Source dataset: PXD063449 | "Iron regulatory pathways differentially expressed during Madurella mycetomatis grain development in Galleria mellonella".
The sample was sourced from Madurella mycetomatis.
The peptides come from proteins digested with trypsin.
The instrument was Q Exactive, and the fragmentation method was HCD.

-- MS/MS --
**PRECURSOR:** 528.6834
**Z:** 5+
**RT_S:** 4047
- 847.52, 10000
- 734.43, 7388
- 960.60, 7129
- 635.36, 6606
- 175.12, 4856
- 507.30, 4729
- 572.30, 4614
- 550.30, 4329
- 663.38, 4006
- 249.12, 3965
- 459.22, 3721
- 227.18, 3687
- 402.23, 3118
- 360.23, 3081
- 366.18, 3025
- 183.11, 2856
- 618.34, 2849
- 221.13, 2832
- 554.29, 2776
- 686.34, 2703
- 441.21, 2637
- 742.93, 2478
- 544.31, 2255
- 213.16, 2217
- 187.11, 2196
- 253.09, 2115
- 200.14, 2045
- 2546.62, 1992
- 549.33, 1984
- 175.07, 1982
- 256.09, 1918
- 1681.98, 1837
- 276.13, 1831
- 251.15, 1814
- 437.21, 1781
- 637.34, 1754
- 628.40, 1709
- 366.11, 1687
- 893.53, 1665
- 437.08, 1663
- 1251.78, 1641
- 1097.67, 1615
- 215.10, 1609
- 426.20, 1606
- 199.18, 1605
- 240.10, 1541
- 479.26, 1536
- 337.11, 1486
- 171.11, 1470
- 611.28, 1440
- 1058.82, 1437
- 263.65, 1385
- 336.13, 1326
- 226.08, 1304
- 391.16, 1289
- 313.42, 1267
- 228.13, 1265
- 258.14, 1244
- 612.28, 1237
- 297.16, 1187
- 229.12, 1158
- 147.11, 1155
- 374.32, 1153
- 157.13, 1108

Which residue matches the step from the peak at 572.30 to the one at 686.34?
The gap equals 114.04 and corresponds to asparagine (N), which has a residue mass of 114.04.

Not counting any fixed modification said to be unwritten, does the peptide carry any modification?
No, none.

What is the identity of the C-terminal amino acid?
Arginine (R).

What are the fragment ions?
175.12: y1+ +R
360.23: y3+ +GK
507.30: y4+ +F
635.36: y5+ +Q
734.43: y6+ +V
847.52: y7+ +L
960.60: y8+ +L
1097.67: y9+ +H
549.33: y9++
663.38: y11++ +LD
258.14: b2+ +KE
459.22: b5+ +GGS
572.30: b6+ +I
686.34: b7+ +N
618.34: y5-NH3+
297.16: b3-H2O+
441.21: b5-H2O+
554.29: b6-H2O+
544.31: a6+
187.11: internal VD-CO
199.18: internal LL-CO
200.14: internal IN-CO
213.16: internal LV
215.10: internal VD
227.18: internal LL
228.13: internal IN
229.12: internal LD
251.15: internal HL
253.09: internal DH
276.13: internal QF
366.18: internal LDH
437.21: internal ALDH
479.26: internal LDHL

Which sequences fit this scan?
- KEGGSINQQVDSALDHLLVQFGKR: 99%

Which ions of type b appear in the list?
b2, b5, b6 and b7.

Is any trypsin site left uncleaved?
Uncut after K1 and K23; total 2.

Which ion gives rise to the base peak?
The ion at m/z 847.52 is y7+, corresponding to the last 7 residues (LVQFGKR), charge 1+.